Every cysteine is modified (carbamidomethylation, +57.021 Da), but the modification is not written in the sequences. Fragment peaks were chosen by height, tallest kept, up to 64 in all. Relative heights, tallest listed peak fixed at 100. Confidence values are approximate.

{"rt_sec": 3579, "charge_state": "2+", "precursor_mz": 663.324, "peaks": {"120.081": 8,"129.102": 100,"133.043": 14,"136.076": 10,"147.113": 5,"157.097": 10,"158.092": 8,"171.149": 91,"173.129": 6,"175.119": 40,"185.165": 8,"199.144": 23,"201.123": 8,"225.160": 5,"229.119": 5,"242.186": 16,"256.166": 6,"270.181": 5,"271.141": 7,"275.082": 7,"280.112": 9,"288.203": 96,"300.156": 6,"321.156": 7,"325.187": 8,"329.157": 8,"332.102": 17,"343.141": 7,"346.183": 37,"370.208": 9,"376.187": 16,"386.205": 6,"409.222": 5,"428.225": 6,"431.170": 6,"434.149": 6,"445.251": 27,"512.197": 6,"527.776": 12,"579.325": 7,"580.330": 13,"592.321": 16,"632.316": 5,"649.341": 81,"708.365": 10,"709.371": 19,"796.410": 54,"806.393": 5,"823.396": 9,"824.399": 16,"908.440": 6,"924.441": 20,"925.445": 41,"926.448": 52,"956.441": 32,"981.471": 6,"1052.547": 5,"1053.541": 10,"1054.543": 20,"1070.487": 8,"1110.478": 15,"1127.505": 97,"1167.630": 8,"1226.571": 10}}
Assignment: VVGNCFGFVGNR [99%]
Modified residues: only the fixed ones | Monoisotopic mass: 1324.6346 Da | Explained intensity: 60% | Protein's organism: Homo sapiens | Residues whose order the peaks leave open: G10-N11
Fragment ions: F immonium = 120.081; int(VG-CO) = 129.102; C(cam) immonium = 133.043; int(VG) = 157.097; y1-NH3 = 158.092; a2 = 171.149; y1 = 175.119; b2 = 199.144; b3 = 256.166; int(VGN) = 271.141; int(NC) = 275.082; y3-NH3 = 329.157; int(GNC) = 332.102; y3 = 346.183; b4 = 370.208; y4-NH3 = 428.225; int(VGNC) = 431.170; y4 = 445.251; int(CFGF) = 512.197; y5 = 592.321; y6-NH3 = 632.316; y6 = 649.341; y7 = 796.410; y8 = 956.441; y9 = 1070.487; y10-NH3 = 1110.478; y10 = 1127.505; y11 = 1226.571

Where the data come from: Taxonomy: Homo sapiens. Conditions of this sample: clinical group: histologically normal; time: fetal; material: liver; extract: basic reversed-phase peptide fractionation; method: basic reversed-phase fractionation, LTQ Orbitrap Elite; fraction: 13. The peptide ions were fragmented by HCD.